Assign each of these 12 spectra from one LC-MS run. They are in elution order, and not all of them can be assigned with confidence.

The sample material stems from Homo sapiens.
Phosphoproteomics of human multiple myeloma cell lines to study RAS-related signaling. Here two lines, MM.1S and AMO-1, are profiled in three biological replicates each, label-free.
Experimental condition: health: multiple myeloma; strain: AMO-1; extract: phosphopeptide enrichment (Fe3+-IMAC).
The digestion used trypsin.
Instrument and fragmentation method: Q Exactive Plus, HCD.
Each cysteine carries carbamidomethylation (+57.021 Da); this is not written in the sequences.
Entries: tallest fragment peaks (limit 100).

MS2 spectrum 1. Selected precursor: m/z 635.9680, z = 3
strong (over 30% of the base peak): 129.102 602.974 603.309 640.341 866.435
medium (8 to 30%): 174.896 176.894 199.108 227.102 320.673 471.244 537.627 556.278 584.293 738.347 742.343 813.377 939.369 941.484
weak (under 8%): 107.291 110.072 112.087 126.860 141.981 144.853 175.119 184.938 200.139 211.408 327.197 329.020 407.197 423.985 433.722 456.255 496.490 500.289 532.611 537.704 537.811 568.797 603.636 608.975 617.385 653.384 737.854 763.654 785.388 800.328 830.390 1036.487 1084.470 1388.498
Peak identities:
immonium R-NH3: 112.087
y(1): 175.119
PE-CO internal: 199.108
AK internal: 200.139
PE internal: 227.102
y(6) 2+: 320.673
b(8)-H3PO4 2+: 407.197
y(8) 2+: 433.722
y(4): 456.255
b(9)-H3PO4 2+: 471.244
b(5)-H3PO4: 556.278
b(11)-H3PO4 2+: 584.293
precursor-H3PO4 3+: 602.974
precursor-H3PO4 3+ 13C: 603.309
y(6): 640.341
b(7)-H3PO4: 742.343
b(8)-H3PO4: 813.377
y(8): 866.435
b(9)-H3PO4: 941.484
Putative IDs:
- RSKS[Phospho]DGEAKPEPSPSPR with an M+1 precursor, tentative
- RS[Phospho]KSDGEAKPEPSPSPR with an M+1 precursor, tentative
Species: Homo sapiens

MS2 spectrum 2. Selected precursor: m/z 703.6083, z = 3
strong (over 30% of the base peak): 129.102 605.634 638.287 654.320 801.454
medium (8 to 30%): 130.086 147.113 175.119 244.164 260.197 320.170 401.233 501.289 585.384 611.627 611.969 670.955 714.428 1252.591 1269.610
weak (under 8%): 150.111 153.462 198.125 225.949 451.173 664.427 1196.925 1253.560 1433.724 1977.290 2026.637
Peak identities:
y(1)-H2O: 129.102
y(1)-NH3: 130.086
y(1): 147.113
y(2): 244.164
b(2): 320.170
y(7) 2+: 401.233
y(9) 2+: 501.289
y(5): 585.384
precursor-H3PO4 3+: 670.955
y(6): 714.428
y(7): 801.454
Putative IDs:
- RYS[Phospho]GS[Phospho]DS[Phospho]DSISEGKRPK, tentative
- RYS[Phospho]GSDS[Phospho]DS[Phospho]ISEGKRPK, speculative
- RYSGS[Phospho]DS[Phospho]DS[Phospho]ISEGKRPK, speculative

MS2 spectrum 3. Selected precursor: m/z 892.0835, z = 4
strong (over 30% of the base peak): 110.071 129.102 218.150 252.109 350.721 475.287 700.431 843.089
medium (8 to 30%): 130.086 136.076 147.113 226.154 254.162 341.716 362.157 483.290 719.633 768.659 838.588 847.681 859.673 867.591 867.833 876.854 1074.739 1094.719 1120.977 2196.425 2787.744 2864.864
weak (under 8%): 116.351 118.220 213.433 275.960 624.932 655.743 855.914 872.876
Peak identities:
immonium H: 110.071
y(1)-H2O: 129.102
y(1)-NH3: 130.086
immonium Y: 136.076
y(1): 147.113
y(2): 218.150
PK internal: 226.154
b(2): 252.109
y(6)-H2O 2+: 341.716
y(6) 2+: 350.721
b(3)-H2O: 362.157
y(4): 475.287
PKKE internal: 483.290
y(6): 700.431
b(24): 2864.864
Putative IDs:
- HNQGDS[Phospho]DDDVEETHPM[Oxidation]DGNDS[Phospho]DYDPKKEAK with an M+1 precursor, speculative
- HNQGDS[Phospho]DDDVEET[Phospho]HPM[Oxidation]DGNDSDYDPKKEAK with an M+1 precursor, speculative
- HNQGDS[Phospho]DDDVEETHPM[Oxidation]DGNDSDY[Phospho]DPKKEAK with an M+1 precursor, speculative

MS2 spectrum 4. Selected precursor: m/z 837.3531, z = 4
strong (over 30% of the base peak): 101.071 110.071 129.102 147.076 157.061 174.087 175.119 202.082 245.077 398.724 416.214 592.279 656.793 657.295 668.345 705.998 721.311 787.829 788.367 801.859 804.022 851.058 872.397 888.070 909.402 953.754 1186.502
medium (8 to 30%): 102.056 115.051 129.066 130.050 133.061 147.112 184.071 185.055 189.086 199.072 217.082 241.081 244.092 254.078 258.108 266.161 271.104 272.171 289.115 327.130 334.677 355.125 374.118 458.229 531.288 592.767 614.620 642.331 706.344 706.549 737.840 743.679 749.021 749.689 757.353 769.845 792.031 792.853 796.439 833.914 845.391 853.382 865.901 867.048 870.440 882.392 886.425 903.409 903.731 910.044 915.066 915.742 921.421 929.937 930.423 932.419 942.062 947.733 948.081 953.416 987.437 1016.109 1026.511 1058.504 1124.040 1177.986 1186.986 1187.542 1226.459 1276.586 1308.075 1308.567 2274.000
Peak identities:
immonium Q: 101.071
immonium E: 102.056
immonium H: 110.071
a(2): 174.087
y(1): 175.119
b(2)-H2O: 184.071
b(2)-NH3: 185.055
b(2): 202.082
b(3)-H2O: 271.104
b(3): 289.115
y(5) 2+: 334.677
DEE internal: 374.118
y(6) 2+: 398.724
y(4): 531.288
y(5): 668.345
y(18) 3+: 705.998
y(19) 3+: 749.021
y(20) 3+: 792.031
y(13)-H2O 2+: 792.853
y(6): 796.439
y(13) 2+: 801.859
y(14)-CH4SO 2+: 833.914
y(14) 2+: 865.901
y(15)-NH3 2+: 921.421
y(15) 2+: 929.937
y(24) 3+: 947.733
y(8): 1058.504
y(20) 2+: 1187.542
y(23)-H3PO4 2+: 1308.075
y(23)-H3PO4 2+ 13C: 1308.567
Putative IDs:
- NSSTDQGS[Phospho]DEEGSLQKEQESAM[Oxidation]DKHNLER with an M+1 precursor, fair
- NSSTDQGSDEEGS[Phospho]LQKEQESAM[Oxidation]DKHNLER with an M+1 precursor, speculative
- NSST[Phospho]DQGSDEEGSLQKEQESAM[Oxidation]DKHNLER with an M+1 precursor, speculative
- NSS[Phospho]TDQGSDEEGSLQKEQESAM[Oxidation]DKHNLER with an M+1 precursor, speculative
Species: Homo sapiens

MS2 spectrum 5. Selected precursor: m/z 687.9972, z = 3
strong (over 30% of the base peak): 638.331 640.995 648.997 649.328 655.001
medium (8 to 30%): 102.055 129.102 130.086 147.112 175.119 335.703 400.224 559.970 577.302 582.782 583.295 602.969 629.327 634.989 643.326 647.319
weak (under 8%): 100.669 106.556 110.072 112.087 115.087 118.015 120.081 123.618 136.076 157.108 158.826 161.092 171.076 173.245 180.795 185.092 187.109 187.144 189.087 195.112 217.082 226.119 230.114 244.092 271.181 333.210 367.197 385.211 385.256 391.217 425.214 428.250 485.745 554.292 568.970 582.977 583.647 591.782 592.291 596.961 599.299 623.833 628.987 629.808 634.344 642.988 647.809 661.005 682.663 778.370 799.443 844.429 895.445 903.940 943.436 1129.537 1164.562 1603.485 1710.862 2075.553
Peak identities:
immonium E: 102.055
immonium R-NH3: 112.087
y(1)-H2O: 157.108
y(1): 175.119
a(2): 189.087
b(2): 217.082
y(4) 2+: 271.181
y(5) 2+: 335.703
y(3): 385.256
y(6)-H2O 2+: 391.217
y(6) 2+: 400.224
y(13) 3+: 559.970
b(10)-H3PO4 2+: 582.782
y(10)-H2O 2+: 623.833
precursor-H3PO4 3+: 655.001
y(6): 799.443
b(10)-H3PO4: 1164.562
Putative IDs:
- SES[Phospho]WARPRPDEERPLR with an M+1 precursor, fair
- S[Phospho]ESWARPRPDEERPLR with an M+1 precursor, speculative
Species: Homo sapiens

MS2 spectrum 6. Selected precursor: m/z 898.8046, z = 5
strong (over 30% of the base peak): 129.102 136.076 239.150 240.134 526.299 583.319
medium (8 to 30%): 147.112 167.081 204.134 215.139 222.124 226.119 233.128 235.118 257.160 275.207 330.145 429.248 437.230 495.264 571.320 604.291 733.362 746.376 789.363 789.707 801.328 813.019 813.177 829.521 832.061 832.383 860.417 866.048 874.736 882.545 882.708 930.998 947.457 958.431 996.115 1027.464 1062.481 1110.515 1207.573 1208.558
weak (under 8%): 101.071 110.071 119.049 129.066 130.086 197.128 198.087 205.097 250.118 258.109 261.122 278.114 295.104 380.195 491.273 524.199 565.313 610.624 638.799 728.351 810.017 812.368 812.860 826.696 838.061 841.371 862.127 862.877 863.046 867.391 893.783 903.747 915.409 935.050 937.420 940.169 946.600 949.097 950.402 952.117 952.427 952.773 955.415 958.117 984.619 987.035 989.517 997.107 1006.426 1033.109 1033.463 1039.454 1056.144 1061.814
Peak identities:
immonium Q: 101.071
immonium H: 110.071
y(1)-H2O: 129.102
y(1)-NH3: 130.086
immonium Y: 136.076
y(1): 147.112
y(2): 204.134
QP internal: 226.119
PY-CO internal: 233.128
PH internal: 235.118
b(2)-H2O: 239.150
b(2)-NH3: 240.134
YN-CO internal: 250.118
b(2): 257.160
PY internal: 261.122
YN internal: 278.114
GPPQ internal: 380.195
y(4): 429.248
b(4): 491.273
b(9) 2+: 495.264
y(5): 526.299
y(6): 583.319
y(11) 2+: 604.291
y(12)-H3PO4 2+: 638.799
b(7): 733.362
y(7): 746.376
b(22) 3+: 789.363
b(23) 3+: 832.061
y(15)-H3PO4 2+: 841.371
y(8): 860.417
b(24) 3+: 874.736
b(25) 3+: 903.747
y(9): 947.457
b(26) 3+: 958.117
b(9): 989.517
b(27) 3+: 996.115
y(10): 1110.515
y(11): 1207.573
Putative IDs:
- KQPHGGQQKPSYGSGYQSHQGQQQSYNQS[Phospho]PYSNYGPPQGK with an M+2 precursor, fair

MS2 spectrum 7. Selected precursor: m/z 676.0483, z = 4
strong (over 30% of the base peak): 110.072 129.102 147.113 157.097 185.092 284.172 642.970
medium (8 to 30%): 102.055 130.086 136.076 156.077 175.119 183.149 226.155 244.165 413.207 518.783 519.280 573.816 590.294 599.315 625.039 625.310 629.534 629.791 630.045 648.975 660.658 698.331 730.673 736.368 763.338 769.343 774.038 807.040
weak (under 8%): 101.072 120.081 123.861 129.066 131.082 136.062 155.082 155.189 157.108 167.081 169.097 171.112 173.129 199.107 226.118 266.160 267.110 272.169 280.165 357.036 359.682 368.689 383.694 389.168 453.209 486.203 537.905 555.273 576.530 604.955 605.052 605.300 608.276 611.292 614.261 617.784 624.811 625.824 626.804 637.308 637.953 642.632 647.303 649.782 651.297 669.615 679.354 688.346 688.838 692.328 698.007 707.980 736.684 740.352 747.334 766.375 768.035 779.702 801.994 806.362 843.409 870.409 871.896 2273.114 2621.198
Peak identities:
immonium Q: 101.072
immonium E: 102.055
immonium H: 110.072
immonium F: 120.081
y(1)-H2O: 129.102
y(1)-NH3: 130.086
immonium Y: 136.076
y(1): 147.113
a(2): 157.097
b(2)-H2O: 167.081
b(2): 185.092
y(2)-H2O: 266.160
b(3)-H2O: 280.165
y(2): 284.172
y(6)-H2O 2+: 359.682
y(6) 2+: 368.689
b(7)-H3PO4 2+: 383.694
b(4): 413.207
EHSV internal: 453.209
y(9) 2+: 555.273
y(5): 599.315
precursor-H3PO4 4+: 651.297
b(6)-H2O: 679.354
y(6): 736.368
b(13)-H3PO4 2+: 747.334
Putative IDs:
- SPLDQRS[Phospho]PYGSRS[Phospho]PFEHSVEHK with an M+1 precursor, speculative
- S[Phospho]PLDQRSPYGSRS[Phospho]PFEHSVEHK with an M+1 precursor, speculative
- SPLDQRS[Phospho]PYGS[Phospho]RSPFEHSVEHK with an M+1 precursor, speculative
- S[Phospho]PLDQRSPYGS[Phospho]RSPFEHSVEHK with an M+1 precursor, speculative

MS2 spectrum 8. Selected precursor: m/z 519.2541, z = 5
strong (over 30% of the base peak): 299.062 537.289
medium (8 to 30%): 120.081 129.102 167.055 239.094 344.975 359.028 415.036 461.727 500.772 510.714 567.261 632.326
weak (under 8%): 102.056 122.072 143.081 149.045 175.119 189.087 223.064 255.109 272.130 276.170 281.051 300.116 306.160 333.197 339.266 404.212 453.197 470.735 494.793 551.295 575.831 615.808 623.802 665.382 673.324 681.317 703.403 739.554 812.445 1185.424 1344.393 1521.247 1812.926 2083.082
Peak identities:
immonium E: 102.056
immonium F: 120.081
y(1): 175.119
b(2)-NH3: 255.109
y(6) 2+: 333.197
b(7)-H3PO4 2+: 404.212
b(7) 2+: 453.197
b(8)-H3PO4 2+: 461.727
y(9) 2+: 500.772
b(8) 2+: 510.714
y(5): 537.289
y(10) 2+: 551.295
b(9) 2+: 567.261
y(11) 2+: 615.808
b(10) 2+: 623.802
b(11)-H3PO4 2+: 632.326
y(6): 665.382
y(12) 2+: 673.324
b(11) 2+: 681.317
y(7): 812.445
Putative IDs:
- DRPRS[Phospho]VNDLLDETSTFKPGHAR with an M+1 precursor, firm
Explained intensity: 39% | Species: Homo sapiens

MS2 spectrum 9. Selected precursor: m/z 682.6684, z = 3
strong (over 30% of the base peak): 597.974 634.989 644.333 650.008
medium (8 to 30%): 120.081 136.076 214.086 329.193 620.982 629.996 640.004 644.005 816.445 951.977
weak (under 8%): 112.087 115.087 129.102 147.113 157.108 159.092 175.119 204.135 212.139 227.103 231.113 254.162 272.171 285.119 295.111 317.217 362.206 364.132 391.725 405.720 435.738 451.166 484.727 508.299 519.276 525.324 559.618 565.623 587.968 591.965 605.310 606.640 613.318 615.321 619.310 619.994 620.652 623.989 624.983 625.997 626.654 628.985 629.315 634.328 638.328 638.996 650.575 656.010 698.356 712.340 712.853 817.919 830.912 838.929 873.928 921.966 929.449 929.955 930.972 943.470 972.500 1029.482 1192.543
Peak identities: nothing assigned
Putative IDs: none found

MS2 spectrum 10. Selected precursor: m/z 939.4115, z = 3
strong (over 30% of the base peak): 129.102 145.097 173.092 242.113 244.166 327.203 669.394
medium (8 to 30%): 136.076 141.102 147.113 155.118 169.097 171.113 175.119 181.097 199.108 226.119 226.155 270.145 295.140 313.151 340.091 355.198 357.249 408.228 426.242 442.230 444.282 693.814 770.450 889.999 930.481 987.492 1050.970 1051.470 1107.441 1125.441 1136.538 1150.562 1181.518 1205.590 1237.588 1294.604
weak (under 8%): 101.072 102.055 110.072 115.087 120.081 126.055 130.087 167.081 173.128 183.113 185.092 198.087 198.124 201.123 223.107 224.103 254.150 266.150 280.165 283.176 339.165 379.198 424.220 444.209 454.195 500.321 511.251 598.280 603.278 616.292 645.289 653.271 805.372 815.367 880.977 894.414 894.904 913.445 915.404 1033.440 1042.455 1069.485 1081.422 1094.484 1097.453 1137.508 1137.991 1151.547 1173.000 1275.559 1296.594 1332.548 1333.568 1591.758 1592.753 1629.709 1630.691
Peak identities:
immonium Q: 101.072
immonium E: 102.055
immonium F: 120.081
a(2): 141.102
b(2): 169.097
y(1): 175.119
b(3): 266.150
b(5): 424.220
y(6)-NH3: 603.278
y(9): 805.372
y(27) 3+: 915.404
y(12): 1136.538
y(25) 2+: 1275.559
Putative IDs:
- APPASGDGFEPQMVKS[Phospho]PSFGGASEASAR with an M+1 precursor, speculative
- APPASGDGFEPQ[Deamidated]MVKS[Phospho]PSFGGASEASAR, speculative

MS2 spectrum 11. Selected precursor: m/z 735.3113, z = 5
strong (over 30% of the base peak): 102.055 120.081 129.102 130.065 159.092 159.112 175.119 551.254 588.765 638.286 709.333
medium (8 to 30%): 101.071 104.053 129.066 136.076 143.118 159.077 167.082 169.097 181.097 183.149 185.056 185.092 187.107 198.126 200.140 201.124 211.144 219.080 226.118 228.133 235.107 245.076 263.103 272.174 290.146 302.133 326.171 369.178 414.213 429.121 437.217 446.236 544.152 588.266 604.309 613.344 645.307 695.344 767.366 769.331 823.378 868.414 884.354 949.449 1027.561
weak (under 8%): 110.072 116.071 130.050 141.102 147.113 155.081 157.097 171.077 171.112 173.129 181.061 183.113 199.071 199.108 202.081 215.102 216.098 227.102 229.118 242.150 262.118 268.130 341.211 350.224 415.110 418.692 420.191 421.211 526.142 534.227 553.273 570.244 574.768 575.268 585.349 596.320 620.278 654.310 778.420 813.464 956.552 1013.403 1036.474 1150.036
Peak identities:
immonium E: 102.055
immonium M: 104.053
immonium F: 120.081
immonium W: 159.092
y(1): 175.119
b(2)-NH3: 183.113
b(2): 200.140
y(2): 290.146
SVD internal: 302.133
LNW internal: 414.213
y(3)-NH3: 420.191
y(3): 437.217
y(4)-NH3: 534.227
y(4): 551.254
a(5): 585.349
b(5)-NH3: 596.320
b(5): 613.344
y(5)-H2O: 620.278
y(5): 638.286
y(6): 769.331
b(7): 813.464
y(7): 884.354
y(8): 1013.403
b(9): 1027.561
Putative IDs:
- AKLNWLSVDFNNWKDWEDDS[Phospho]DEDMSNFDR with an M+1 precursor, fair

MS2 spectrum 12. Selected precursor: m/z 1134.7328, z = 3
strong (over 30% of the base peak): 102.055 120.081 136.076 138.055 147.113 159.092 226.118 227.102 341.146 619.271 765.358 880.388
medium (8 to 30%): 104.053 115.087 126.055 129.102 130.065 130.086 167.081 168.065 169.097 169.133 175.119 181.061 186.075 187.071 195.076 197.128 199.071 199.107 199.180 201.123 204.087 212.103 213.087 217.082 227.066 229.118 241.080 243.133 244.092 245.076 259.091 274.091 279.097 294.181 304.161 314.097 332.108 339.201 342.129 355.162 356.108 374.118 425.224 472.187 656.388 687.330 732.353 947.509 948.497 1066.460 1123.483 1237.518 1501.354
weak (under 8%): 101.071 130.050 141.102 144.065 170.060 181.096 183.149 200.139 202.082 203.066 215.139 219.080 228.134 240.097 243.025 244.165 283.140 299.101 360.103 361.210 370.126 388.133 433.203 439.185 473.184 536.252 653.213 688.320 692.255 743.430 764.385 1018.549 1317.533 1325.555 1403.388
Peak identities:
immonium E: 102.055
immonium M: 104.053
immonium F: 120.081
y(1)-H2O: 129.102
y(1)-NH3: 130.086
immonium Y: 136.076
y(1): 147.113
immonium W: 159.092
EGG internal: 244.092
y(2): 294.181
ESD-H2O internal: 314.097
ESD internal: 332.108
PNE internal: 341.146
y(3): 425.224
PNEM internal: 472.187
y(4)-H2O: 536.252
y(10) 2+: 619.271
y(6): 765.358
y(7): 880.388
y(8): 1066.460
y(9): 1123.483
y(10): 1237.518
b(12)-H3PO4: 1403.388
b(12): 1501.354
Putative IDs:
- WEGGDS[Phospho]NS[Phospho]DDYDLESDMSNGWDPNEMFK with an M+2 precursor, speculative
- WEGGDS[Phospho]NSDDYDLES[Phospho]DMSNGWDPNEMFK with an M+2 precursor, speculative
- WEGGDSNS[Phospho]DDYDLES[Phospho]DMSNGWDPNEMFK with an M+2 precursor, speculative
- WEGGDS[Phospho]NSDDYDLESDMS[Phospho]NGWDPNEMFK with an M+2 precursor, speculative